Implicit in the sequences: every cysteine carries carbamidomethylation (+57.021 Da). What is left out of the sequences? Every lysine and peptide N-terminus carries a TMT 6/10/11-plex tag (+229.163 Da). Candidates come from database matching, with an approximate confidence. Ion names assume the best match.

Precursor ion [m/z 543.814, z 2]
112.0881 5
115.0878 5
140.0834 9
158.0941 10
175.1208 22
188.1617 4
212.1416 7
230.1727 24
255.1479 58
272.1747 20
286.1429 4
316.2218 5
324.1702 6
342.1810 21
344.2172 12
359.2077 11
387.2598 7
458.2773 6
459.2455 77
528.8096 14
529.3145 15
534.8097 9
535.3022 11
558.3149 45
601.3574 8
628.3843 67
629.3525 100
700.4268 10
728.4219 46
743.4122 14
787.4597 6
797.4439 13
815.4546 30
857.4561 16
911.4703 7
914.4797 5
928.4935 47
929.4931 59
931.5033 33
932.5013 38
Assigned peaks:
| m/z | ion |
|---|---|
| 175.12 | y1 +R |
| 272.17 | y2 +P |
| 359.21 | y3 +S |
| 458.28 | y4 +V |
| 529.31 | y5 +A |
| 628.38 | y6 +V |
| 743.41 | y7 +D |
| 344.22 | b1 +N |
| 459.25 | b2 +D |
| 558.31 | b3 +V |
| 629.35 | b4 +A |
| 728.42 | b5 +V |
| 815.45 | b6 +S |
| 158.09 | y1-17 |
| 255.15 | y2-17 |
| 342.18 | y3-17 |
| 797.44 | b6-18 |
| 316.22 | a1 |
| 601.36 | a4 |
| 700.43 | a5 |
| 787.46 | a6 |
| 534.81 | p-18^2+ |
| 535.30 | p-17^2+ |
| 286.14 | DVA internal |
| 112.09 | imm(R-17) |
| 230.17 | cleaved tag |
Putative peptide: NDVAVSPR
Conf.: almost certain
PTMs: only the fixed ones
Calculated mass: 1085.6032 Da
Bonds covered: 7 of 7
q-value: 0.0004
Taxon: Desulfitobacterium hafniense
Measured neutral mass: 1085.613 Da
Residues the ladder does not order: none

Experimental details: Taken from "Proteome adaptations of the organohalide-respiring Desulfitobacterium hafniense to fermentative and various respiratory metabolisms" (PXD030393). Origin (species): Desulfitobacterium hafniense DCB-2. Recorded for this sample: strain: DCB-2; material: cells; extract: OFF-Gel peptide fraction; fraction: 06. Cleavage enzyme: trypsin. The measurements used Orbitrap Fusion Lumos as the mass spectrometer and HCD for fragmentation.